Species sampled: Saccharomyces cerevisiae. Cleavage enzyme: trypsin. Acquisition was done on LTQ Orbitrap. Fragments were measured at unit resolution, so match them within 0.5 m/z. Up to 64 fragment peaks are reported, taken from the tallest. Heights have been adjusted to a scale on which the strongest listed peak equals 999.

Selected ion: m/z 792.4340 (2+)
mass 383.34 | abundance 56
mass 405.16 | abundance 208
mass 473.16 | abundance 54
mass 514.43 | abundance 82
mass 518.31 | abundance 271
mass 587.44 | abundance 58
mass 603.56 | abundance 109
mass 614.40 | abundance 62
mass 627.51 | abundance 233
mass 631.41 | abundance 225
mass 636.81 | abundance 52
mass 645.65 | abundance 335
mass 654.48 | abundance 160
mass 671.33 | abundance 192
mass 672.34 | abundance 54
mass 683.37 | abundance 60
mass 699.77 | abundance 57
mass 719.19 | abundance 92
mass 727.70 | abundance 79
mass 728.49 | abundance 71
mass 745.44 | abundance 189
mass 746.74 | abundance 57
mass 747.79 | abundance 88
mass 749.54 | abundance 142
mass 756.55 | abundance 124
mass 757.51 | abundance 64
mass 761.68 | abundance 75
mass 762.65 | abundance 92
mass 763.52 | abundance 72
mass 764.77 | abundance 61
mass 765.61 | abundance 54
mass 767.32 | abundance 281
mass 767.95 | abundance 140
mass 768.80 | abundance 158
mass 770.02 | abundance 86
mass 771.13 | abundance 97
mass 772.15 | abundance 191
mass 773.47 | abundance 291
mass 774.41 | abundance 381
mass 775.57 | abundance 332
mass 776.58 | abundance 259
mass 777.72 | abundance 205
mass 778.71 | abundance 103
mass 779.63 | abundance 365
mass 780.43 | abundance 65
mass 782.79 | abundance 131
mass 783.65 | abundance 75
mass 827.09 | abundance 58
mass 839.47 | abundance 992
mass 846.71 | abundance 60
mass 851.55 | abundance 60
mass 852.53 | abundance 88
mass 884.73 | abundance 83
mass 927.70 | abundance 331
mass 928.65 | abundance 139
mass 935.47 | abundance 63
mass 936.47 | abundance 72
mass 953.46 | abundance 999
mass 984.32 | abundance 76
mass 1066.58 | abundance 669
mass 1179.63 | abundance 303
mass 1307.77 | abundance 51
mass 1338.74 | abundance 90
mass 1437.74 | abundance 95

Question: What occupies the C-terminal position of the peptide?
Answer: K (lysine).

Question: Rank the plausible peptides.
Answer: LYQIINPDLMHVK (confidence 0.99)

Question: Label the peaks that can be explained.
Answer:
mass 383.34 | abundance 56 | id y3
mass 405.16 | abundance 208 | id b3
mass 473.16 | abundance 54 | id n/a
mass 514.43 | abundance 82 | id y4
mass 518.31 | abundance 271 | id b4
mass 587.44 | abundance 58 | id n/a
mass 603.56 | abundance 109 | id n/a
mass 614.40 | abundance 62 | id b5-NH3
mass 627.51 | abundance 233 | id y5
mass 631.41 | abundance 225 | id b5
mass 636.81 | abundance 52 | id n/a
mass 645.65 | abundance 335 | id n/a
mass 654.48 | abundance 160 | id y11(2+)
mass 671.33 | abundance 192 | id n/a
mass 672.34 | abundance 54 | id n/a
mass 683.37 | abundance 60 | id n/a
mass 699.77 | abundance 57 | id n/a
mass 719.19 | abundance 92 | id n/a
mass 727.70 | abundance 79 | id n/a
mass 728.49 | abundance 71 | id n/a
mass 745.44 | abundance 189 | id b6
mass 746.74 | abundance 57 | id n/a
mass 747.79 | abundance 88 | id n/a
mass 749.54 | abundance 142 | id n/a
mass 756.55 | abundance 124 | id n/a
mass 757.51 | abundance 64 | id n/a
mass 761.68 | abundance 75 | id n/a
mass 762.65 | abundance 92 | id n/a
mass 763.52 | abundance 72 | id n/a
mass 764.77 | abundance 61 | id n/a
mass 765.61 | abundance 54 | id n/a
mass 767.32 | abundance 281 | id n/a
mass 767.95 | abundance 140 | id n/a
mass 768.80 | abundance 158 | id n/a
mass 770.02 | abundance 86 | id n/a
mass 771.13 | abundance 97 | id n/a
mass 772.15 | abundance 191 | id n/a
mass 773.47 | abundance 291 | id n/a
mass 774.41 | abundance 381 | id n/a
mass 775.57 | abundance 332 | id n/a
mass 776.58 | abundance 259 | id n/a
mass 777.72 | abundance 205 | id n/a
mass 778.71 | abundance 103 | id n/a
mass 779.63 | abundance 365 | id n/a
mass 780.43 | abundance 65 | id n/a
mass 782.79 | abundance 131 | id n/a
mass 783.65 | abundance 75 | id n/a
mass 827.09 | abundance 58 | id n/a
mass 839.47 | abundance 992 | id y7
mass 846.71 | abundance 60 | id n/a
mass 851.55 | abundance 60 | id n/a
mass 852.53 | abundance 88 | id n/a
mass 884.73 | abundance 83 | id n/a
mass 927.70 | abundance 331 | id n/a
mass 928.65 | abundance 139 | id n/a
mass 935.47 | abundance 63 | id y8-H2O
mass 936.47 | abundance 72 | id y8-NH3
mass 953.46 | abundance 999 | id y8
mass 984.32 | abundance 76 | id n/a
mass 1066.58 | abundance 669 | id y9
mass 1179.63 | abundance 303 | id y10
mass 1307.77 | abundance 51 | id y11
mass 1338.74 | abundance 90 | id b11
mass 1437.74 | abundance 95 | id b12

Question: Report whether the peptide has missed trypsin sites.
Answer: No missed sites.